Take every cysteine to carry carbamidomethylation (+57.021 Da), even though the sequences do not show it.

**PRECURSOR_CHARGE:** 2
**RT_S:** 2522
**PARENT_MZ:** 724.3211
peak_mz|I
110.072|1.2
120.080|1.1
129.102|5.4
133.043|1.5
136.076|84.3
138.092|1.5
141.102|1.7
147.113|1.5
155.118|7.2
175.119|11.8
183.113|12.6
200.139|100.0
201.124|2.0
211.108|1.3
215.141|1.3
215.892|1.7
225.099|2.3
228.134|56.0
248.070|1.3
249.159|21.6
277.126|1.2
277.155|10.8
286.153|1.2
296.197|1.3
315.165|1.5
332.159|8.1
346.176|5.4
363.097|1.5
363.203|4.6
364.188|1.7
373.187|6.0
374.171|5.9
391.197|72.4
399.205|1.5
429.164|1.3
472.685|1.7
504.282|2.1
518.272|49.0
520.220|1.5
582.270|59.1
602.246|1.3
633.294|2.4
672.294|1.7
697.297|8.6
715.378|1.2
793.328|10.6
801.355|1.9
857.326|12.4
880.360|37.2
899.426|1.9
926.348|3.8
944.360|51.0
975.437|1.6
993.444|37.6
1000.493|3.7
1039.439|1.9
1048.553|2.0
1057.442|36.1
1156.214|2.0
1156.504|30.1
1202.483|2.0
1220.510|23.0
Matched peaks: [(175.119, "y1 +R"), (582.270, "y4 +PYM(ox)"), (697.297, "y5 +D"), (857.326, "y6 +C"), (429.164, "y6²⁺"), (944.360, "y7 +S"), (472.685, "y7²⁺"), (1057.442, "y8 +L"), (1220.510, "y9 +Y"), (228.134, "b2 +NL"), (391.197, "b3 +Y"), (504.282, "b4 +L"), (518.272, "y4-CH4SO"), (633.294, "y5-CH4SO"), (793.328, "y6-CH4SO"), (880.360, "y7-CH4SO"), (926.348, "y7-H2O"), (993.444, "y8-CH4SO"), (1039.439, "y8-H2O"), (520.220, "y8-H2O²⁺"), (1156.504, "y9-CH4SO"), (602.246, "y9-NH3²⁺"), (211.108, "b2-NH3"), (373.187, "b3-H2O"), (374.171, "b3-NH3"), (200.139, "a2"), (363.203, "a3"), (183.113, "int LS-H2O"), (201.124, "int LS"), (248.070, "int SC"), (249.159, "int LY-CO"), (277.155, "int LY"), (346.176, "int YLS-H2O"), (363.097, "int SCD"), (364.188, "int YLS"), (133.043, "immonium C(cam)"), (136.076, "immonium Y")]
Top hit: NLYLSCDPYM(ox)R
How sure: likely
Also possible: NLYISCDPYM(ox)R [long shot]

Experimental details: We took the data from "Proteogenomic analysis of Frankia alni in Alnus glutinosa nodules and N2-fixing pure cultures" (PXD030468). Proteogenomic comparison of the nitrogen-fixing actinobacterium Frankia alni in symbiosis (Alnus glutinosa root nodules, 21 days after inoculation) with nitrogen-replete pure cultures grown on propionate and ammonium. Proteins were quantified by spectral counting to find those more or less abundant in nodules. Conditions of this sample: organism: Frankia alni; strain: ACN14a. Proteolytic enzyme: trypsin. Instrument | Q Exactive HF.